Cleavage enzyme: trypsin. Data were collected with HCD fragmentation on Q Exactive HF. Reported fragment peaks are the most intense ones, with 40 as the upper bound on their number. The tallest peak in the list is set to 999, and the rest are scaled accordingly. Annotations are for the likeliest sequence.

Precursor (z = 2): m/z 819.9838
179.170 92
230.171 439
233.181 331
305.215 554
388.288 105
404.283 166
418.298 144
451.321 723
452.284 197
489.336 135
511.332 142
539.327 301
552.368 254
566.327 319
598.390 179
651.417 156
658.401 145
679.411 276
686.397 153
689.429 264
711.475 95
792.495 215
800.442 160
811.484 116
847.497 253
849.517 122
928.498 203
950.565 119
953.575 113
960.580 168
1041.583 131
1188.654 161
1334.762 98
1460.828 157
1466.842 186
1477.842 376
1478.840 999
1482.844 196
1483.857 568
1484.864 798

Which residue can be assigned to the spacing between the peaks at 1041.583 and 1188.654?
The difference is 147.071, which corresponds to phenylalanine (F), residue mass 147.068.

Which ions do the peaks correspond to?
tag ion at 305.215; y(1) at 451.321; a(2) at 511.332; b(2) at 539.327; y(2) at 598.390; a(3) at 658.401; b(3) at 686.397; y(3) at 711.475; b(4) at 800.442; b(5) at 928.498; y(5) at 953.575; b(6) at 1041.583; b(7) at 1188.654

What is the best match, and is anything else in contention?
(tmtpro)-PHFNQLFK(tmtpro) - 0.99

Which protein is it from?
LIM domain and actin-binding protein 1 (LIMA1, Q9UHB6), residues 440 to 447.

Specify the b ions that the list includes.
b2, b3, b4, b5, b6 and b7.